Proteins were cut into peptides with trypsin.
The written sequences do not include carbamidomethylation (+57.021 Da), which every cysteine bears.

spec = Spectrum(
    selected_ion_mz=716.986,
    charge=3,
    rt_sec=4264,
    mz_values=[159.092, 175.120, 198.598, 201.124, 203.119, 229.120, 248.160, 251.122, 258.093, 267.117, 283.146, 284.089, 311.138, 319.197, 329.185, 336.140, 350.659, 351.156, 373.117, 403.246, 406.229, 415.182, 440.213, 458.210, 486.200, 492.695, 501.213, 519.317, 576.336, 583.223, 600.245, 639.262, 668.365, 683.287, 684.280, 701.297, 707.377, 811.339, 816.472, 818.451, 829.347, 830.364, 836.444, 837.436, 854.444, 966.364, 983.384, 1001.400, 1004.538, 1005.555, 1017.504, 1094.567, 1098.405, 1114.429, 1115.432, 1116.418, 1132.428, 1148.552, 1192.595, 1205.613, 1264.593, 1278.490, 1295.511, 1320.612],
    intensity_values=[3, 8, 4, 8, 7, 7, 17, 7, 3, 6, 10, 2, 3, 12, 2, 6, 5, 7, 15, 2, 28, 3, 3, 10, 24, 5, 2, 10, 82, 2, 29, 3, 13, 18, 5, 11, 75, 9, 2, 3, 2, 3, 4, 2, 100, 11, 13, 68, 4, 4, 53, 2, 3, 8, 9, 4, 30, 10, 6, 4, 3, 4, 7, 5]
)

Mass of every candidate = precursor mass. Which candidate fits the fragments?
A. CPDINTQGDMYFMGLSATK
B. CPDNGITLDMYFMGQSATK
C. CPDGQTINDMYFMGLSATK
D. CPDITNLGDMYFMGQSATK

Candidate A.

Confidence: 98%
Assigned peaks: int(LS) 201.124, int(DI) 229.120, y2 248.160, b2 258.093, int(YF-CO) 283.146, int(YF) 311.138, y3 319.197, int(INT) 329.185, int(FMG) 336.140, b3 373.117, y4 406.229, int(PDIN) 440.213, a4 458.210, b4 486.200, y5 519.317, y6 576.336, b5-NH3 583.223, b5 600.245, b6-H2O 683.287, b6 701.297, y7 707.377, b7-H2O 811.339, b7 829.347, y8-H2O 836.444, y8 854.444, b9-H2O 983.384, b9 1001.400, y9 1017.504, b10-H2O 1114.429, b10-NH3 1115.432, b10 1132.428, y10 1148.552, b11-NH3 1278.490, b11 1295.511, y12 1320.612